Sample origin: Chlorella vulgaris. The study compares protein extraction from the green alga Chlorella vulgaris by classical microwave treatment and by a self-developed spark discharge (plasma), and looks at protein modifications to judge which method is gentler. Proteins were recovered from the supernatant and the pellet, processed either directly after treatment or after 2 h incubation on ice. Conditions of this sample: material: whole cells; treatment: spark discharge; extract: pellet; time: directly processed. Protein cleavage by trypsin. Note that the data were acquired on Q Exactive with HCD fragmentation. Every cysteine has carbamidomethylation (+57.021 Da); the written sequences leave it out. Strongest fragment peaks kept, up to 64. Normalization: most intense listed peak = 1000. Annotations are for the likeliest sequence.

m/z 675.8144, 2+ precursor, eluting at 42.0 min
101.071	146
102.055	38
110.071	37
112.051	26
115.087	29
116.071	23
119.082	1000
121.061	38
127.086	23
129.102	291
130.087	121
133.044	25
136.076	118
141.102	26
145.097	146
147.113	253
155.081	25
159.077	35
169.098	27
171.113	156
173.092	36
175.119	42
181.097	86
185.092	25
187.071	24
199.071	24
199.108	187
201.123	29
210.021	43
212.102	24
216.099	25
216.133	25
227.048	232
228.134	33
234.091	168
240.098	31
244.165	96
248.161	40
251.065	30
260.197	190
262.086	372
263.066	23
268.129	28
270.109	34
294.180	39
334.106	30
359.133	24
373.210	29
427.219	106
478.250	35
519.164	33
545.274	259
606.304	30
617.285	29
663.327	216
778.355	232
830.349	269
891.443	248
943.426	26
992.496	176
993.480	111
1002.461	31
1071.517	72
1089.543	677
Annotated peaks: 147.113 (y1), 260.197 (y2), 606.304 (y6), 663.327 (y7), 778.355 (y8), 891.443 (y9), 992.496 (y10), 1089.543 (y11), 545.274 (y11++), 262.086 (b2), 359.133 (b3), 129.102 (y1-H2O), 130.087 (y1-NH3), 1071.517 (y11-H2O), 234.091 (a2), 171.113 (int PT-CO), 181.097 (int PT-H2O), 199.108 (int PT), 427.219 (int PTLD), 133.044 (imm(C(cam)))
Best candidate: TCPTLDGGSSDIK
Probability correct: 0.99
Other contenders: none found
Monoisotopic mass: 1349.6133 Da
Cleavages seen: 8 of 12
From protein: 33kDa oxygen evolving protein of photosystem II (D9Q98_002581, A0A9D4TTL9)
Protein's organism: Chlorella vulgaris
Specificity: one end was not made by the enzyme
Residues the ladder does not order: T1-C2, G8-D11